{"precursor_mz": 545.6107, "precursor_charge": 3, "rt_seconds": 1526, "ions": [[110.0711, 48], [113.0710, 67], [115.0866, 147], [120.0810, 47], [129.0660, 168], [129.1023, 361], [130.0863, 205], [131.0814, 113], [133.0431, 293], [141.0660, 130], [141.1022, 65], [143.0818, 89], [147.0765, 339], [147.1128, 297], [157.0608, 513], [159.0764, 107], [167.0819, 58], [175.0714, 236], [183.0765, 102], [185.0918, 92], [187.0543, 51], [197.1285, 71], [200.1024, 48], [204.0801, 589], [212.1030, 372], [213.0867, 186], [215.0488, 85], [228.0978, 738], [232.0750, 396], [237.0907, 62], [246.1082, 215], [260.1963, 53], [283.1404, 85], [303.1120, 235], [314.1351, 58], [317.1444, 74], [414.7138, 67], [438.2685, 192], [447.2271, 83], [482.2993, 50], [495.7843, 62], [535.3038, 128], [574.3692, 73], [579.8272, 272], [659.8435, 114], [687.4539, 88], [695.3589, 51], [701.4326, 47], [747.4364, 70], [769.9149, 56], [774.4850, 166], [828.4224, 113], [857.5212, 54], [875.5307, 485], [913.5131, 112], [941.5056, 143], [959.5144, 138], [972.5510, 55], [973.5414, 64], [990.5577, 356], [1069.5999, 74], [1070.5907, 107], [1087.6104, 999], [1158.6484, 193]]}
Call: SSAAC[Carbamidomethyl]APDTSLRASIK (0.99)
Mods: carbamidomethylation on C5; Monoisotopic mass: 1633.8094 Da; Precursor error: +0.6 ppm; Intensity explained: 80%; Bond coverage: 12 of 15; Measured neutral mass: 1633.810 Da; Stretches of unproven order: R12-S14
Ions assigned:
115.0866 internal AA-CO
129.1023 y1-H2O
130.0863 y1-NH3
131.0814 internal SA-CO
133.0431 Imm-C(cam)
141.0660 internal SA-H2O
143.0818 internal AA
147.0765 a2
147.1128 y1
157.0608 b2-H2O
159.0764 internal SA
175.0714 b2
185.0918 internal PD-CO
204.0801 internal AC[Carbamidomethyl]-CO
213.0867 internal PD
228.0978 b3-H2O
232.0750 internal AC[Carbamidomethyl]
246.1082 b3
260.1963 y2
303.1120 internal AAC[Carbamidomethyl]
314.1351 internal PDT
317.1444 b4
438.2685 y8^2+
495.7843 y9^2+
535.3038 y10-H2O^2+
574.3692 y5
579.8272 y11^2+
659.8435 y12^2+
687.4539 y6
695.3589 y13^2+
774.4850 y7
857.5212 y8-H2O
875.5307 y8
972.5510 y9-H2O
990.5577 y9
1069.5999 y10-H2O
1070.5907 y10-NH3
1087.6104 y10
1158.6484 y11

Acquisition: Sample conditions: run type: standard. Spectra were acquired by HCD fragmentation. Material: synthetic peptides.